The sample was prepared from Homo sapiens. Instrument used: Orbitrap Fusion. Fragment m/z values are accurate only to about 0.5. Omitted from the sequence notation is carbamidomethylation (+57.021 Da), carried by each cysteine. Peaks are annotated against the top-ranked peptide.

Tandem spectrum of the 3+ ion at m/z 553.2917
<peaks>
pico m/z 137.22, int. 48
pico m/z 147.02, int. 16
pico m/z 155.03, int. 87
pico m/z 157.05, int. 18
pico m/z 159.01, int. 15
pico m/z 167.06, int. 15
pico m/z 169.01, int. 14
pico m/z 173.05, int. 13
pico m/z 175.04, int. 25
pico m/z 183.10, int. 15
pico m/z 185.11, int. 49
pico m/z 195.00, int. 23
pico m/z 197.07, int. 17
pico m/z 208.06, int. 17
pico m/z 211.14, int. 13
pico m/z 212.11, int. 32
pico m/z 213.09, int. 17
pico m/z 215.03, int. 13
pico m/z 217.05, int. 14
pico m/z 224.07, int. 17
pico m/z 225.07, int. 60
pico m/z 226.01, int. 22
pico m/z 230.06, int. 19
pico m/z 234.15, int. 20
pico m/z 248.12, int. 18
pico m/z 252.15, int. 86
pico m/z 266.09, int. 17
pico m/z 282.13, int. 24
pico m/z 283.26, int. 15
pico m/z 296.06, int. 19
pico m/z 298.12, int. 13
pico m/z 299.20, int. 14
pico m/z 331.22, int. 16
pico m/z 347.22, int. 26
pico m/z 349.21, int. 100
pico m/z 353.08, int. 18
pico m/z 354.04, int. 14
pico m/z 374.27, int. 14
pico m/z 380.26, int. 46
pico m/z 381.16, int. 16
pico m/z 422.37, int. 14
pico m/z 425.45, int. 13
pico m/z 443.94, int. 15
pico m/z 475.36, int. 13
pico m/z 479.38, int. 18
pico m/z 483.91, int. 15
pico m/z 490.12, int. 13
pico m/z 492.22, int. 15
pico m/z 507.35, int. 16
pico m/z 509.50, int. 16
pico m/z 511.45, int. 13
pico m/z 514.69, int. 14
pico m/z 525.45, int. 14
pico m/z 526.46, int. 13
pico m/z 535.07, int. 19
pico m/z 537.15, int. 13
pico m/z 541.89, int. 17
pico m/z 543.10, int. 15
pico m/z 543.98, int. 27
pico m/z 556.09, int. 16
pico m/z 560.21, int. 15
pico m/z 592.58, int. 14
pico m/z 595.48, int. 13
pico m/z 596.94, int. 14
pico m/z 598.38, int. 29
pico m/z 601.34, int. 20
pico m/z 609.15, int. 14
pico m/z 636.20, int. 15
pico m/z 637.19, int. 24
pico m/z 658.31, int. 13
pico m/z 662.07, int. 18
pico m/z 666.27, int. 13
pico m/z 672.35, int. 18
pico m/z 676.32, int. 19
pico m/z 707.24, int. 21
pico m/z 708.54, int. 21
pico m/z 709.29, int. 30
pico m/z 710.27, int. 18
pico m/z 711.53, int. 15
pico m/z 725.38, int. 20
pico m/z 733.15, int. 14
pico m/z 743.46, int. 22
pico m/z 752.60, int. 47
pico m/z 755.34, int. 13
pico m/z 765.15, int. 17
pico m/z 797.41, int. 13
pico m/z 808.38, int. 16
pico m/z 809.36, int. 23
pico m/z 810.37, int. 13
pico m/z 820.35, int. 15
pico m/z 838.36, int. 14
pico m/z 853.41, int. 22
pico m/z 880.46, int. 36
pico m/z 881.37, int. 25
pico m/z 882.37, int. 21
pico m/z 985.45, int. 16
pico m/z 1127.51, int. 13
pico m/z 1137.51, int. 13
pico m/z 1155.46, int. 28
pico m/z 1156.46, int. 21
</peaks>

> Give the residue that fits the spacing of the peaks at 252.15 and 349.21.
That is a gap of 97.06, so it matches proline (P) (residue mass 97.05).

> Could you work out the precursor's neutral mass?
In daltons, 1656.853, from (m/z − 1.00728) × 3.

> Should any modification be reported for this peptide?
Yes (a heavy SILAC label on R9 and a heavy SILAC label on K18).

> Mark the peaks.
y2 +PK(+8.01) (252.15), y3 +P (349.21), y12++ (601.34), b9 (797.41), b13 (1137.51), y2-H2O (234.15), b3-H2O (224.07), y1 or b2 (155.03), y16++ or b17++ (752.60)

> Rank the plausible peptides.
GPSGSASSR(+10.01)PGVSATPPK(+8.01), 99%

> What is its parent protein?
Microtubule-associated protein 1S (MAP1S, Q66K74), residues 927 to 944.

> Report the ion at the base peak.
The peak at m/z 349.21 is the ion y3, which here means the last 3 residues (PPK), charge 1+.